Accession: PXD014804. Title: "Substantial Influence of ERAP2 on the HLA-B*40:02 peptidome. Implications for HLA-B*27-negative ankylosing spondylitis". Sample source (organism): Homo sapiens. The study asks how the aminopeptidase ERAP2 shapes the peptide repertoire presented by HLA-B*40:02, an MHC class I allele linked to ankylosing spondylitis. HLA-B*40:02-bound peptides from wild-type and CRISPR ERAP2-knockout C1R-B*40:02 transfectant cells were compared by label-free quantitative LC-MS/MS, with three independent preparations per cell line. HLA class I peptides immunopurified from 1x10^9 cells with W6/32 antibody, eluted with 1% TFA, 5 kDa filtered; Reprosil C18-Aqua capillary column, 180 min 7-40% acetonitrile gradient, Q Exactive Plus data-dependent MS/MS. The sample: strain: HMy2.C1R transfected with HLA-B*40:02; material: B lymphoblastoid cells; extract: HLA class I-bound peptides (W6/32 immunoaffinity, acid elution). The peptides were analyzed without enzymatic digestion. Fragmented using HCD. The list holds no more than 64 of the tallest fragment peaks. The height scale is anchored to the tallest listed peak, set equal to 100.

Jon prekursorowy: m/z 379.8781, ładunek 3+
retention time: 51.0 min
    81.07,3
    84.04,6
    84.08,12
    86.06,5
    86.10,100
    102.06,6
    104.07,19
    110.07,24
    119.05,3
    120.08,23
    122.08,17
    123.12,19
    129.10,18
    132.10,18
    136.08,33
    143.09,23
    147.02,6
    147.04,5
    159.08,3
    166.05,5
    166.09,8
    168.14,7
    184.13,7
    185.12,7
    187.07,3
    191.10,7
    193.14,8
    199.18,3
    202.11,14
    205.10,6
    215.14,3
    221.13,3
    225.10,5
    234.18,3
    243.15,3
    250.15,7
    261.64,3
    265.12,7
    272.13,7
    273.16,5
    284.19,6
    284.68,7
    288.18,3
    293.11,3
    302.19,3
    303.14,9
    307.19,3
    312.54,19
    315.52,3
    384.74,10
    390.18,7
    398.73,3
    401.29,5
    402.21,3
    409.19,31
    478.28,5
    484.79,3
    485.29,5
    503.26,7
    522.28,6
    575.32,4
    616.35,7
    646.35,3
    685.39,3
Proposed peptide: RDHILISHF
Probability correct: 99%
Close rivals: n/a
Modifications: none
Calculated mass: 1136.6091 Da
Mass error: +3.0 ppm
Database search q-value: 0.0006
Taxon: Homo sapiens
Neutral mass: 1136.612 Da
Fragment ions:
    81.07,3 "?"
    84.04,6 "?"
    84.08,12 "?"
    86.06,5 "?"
    86.10,100 "imm(L/I)"
    102.06,6 "?"
    104.07,19 "?"
    110.07,24 "imm(H)"
    119.05,3 "?"
    120.08,23 "imm(F)"
    122.08,17 "?"
    123.12,19 "?"
    129.10,18 "?"
    132.10,18 "?"
    136.08,33 "?"
    143.09,23 "?"
    147.02,6 "?"
    147.04,5 "?"
    159.08,3 "?"
    166.05,5 "?"
    166.09,8 "y1+"
    168.14,7 "?"
    184.13,7 "?"
    185.12,7 "?"
    187.07,3 "?"
    191.10,7 "?"
    193.14,8 "?"
    199.18,3 "?"
    202.11,14 "?"
    205.10,6 "b3++"
    215.14,3 "?"
    221.13,3 "?"
    225.10,5 "?"
    234.18,3 "?"
    243.15,3 "?"
    250.15,7 "?"
    261.64,3 "b4++"
    265.12,7 "?"
    272.13,7 "b2+"
    273.16,5 "?"
    284.19,6 "?"
    284.68,7 "?"
    288.18,3 "?"
    293.11,3 "?"
    302.19,3 "?"
    303.14,9 "y2+"
    307.19,3 "?"
    312.54,19 "?"
    315.52,3 "?"
    384.74,10 "?"
    390.18,7 "y3+"
    398.73,3 "?"
    401.29,5 "?"
    402.21,3 "?"
    409.19,31 "b3+"
    478.28,5 "?"
    484.79,3 "?"
    485.29,5 "?"
    503.26,7 "y4+"
    522.28,6 "b4+"
    575.32,4 "?"
    616.35,7 "y5+"
    646.35,3 "?"
    685.39,3 "?"